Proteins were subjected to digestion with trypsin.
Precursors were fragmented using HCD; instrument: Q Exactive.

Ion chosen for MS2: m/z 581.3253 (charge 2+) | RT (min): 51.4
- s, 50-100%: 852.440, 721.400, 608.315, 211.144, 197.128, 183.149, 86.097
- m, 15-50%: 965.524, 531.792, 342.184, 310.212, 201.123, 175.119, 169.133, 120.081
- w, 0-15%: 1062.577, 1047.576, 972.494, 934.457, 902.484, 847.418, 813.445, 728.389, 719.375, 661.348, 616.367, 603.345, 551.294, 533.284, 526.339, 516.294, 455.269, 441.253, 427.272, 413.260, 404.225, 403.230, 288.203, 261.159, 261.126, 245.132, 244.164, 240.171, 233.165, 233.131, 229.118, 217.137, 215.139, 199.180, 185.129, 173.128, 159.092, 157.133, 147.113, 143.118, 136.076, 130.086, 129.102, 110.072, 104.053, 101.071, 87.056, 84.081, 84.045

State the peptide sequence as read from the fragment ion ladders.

The 2+ precursor ion, m/z 581.3253, has neutral mass 1160.636 Da.

y ions: C-terminus first, starting mass water plus a proton (19.018):
y1 175.119: +156.101 = R
y3 404.225: +229.106 = maybe Q + T; order not shown
y4 551.294: +147.069 = F
y5 608.315: +57.021 = G
y6 721.400: +113.085 = L/I
y7 852.440: +131.040 = M
y8 965.524: +113.084 = L/I
y9 1062.577: +97.053 = P
Going from the last y ion to the whole peptide (MH+): 99.07 = V

b series, reading in from the N-terminus, initial value a proton (1.007):
b2 197.128: +196.121 = maybe P + V; order not shown
b3 310.212: +113.084 = L/I
b4 441.253: +131.041 = M

Sequence with mass gaps: VPLMLGF[gap 229.106]R. Mass does not tell L from I, so L stands for either.

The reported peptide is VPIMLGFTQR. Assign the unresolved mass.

Gap 229.106 -> TQ (229.106)
The whole peptide comes to 1160.638 Da, against 1160.636 measured.

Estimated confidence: high
What each peak is: 84.045 (immonium Q-NH3), 86.097 (immonium L/I), 101.071 (immonium Q), 104.053 (immonium M), 120.081 (immonium F), 169.133 (a(2)), 175.119 (y(1)), 183.149 (PI-CO internal), 197.128 (b(2)), 211.144 (PI internal), 217.137 (IM-CO internal), 245.132 (IM internal), 310.212 (b(3)), 342.184 (PIM internal), 404.225 (y(3)), 413.260 (a(4)), 441.253 (b(4)), 455.269 (PIML internal), 531.792 (y(9)++), 533.284 (y(4)-H2O), 551.294 (y(4)), 608.315 (y(5)), 721.400 (y(6)), 852.440 (y(7)), 965.524 (y(8)), 1062.577 (y(9))